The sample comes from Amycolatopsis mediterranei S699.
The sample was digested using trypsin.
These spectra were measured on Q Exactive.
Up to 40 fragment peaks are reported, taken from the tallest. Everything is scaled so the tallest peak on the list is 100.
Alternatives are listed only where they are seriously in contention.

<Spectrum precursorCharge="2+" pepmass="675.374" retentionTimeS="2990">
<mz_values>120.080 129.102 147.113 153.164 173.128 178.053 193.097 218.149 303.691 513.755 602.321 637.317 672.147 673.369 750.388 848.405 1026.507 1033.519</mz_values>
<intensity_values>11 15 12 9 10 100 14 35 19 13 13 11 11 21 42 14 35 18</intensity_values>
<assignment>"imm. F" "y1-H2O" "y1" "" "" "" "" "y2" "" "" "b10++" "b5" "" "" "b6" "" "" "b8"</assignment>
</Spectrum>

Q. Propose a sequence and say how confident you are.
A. FRADFLPWVAK
ID confidence: very strong, 99%

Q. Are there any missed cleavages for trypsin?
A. Cleavage did not occur after R2; the total is 1.

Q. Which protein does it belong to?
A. Peptidase (RAM_47415, A0A9R0P7U6), residues 275 to 285.